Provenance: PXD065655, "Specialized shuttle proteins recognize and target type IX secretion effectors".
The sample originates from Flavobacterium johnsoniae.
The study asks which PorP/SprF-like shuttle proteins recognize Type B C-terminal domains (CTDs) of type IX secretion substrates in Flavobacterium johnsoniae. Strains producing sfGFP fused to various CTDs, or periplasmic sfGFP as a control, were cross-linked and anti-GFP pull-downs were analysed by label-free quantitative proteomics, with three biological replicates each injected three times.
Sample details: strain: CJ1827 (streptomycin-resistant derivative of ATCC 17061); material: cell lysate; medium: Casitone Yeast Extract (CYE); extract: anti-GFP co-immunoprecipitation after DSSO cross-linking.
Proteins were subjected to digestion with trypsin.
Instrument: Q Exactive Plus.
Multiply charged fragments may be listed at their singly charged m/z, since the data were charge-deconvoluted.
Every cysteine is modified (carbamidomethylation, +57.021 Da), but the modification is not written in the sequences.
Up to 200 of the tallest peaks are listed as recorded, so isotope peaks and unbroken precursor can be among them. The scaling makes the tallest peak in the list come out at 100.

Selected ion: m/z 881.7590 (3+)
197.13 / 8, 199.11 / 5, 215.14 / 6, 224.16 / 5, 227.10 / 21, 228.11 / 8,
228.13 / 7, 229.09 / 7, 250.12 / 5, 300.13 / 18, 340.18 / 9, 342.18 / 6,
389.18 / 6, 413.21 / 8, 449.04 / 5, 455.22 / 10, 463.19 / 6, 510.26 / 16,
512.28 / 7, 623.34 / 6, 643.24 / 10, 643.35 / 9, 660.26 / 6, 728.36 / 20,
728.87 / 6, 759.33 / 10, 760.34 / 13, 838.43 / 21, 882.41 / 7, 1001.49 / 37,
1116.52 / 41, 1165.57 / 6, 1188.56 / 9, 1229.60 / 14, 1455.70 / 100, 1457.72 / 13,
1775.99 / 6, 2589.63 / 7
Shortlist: {"ANNYDVVINNAPEIDYSQISFEK": "highly likely"}
PTMs: none
Cleavages seen: 9 of 22
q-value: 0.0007
Protein's organism: Flavobacterium johnsoniae
Observed mass: 2642.255 Da
Order not shown by the fragments: A1-N3, D5-A11, P12-E13, S17-Q18, S20-K23
Identified fragments: 199.11 PE-CO internal; 227.10 PE internal; 228.11 PE internal iso1; 228.13 IN internal; 229.09 NN internal; 300.13 b3; 342.18 INN internal; 413.21 INNA internal; 455.22 PEID internal; 463.19 b4; 510.26 y4; 623.34 y5; 660.26 b6-NH3; 728.36 y12++; 759.33 b7-NH3; 838.43 y7; 1001.49 y8; 1116.52 y9; 1188.56 b11; 1229.60 y10; 1455.70 y12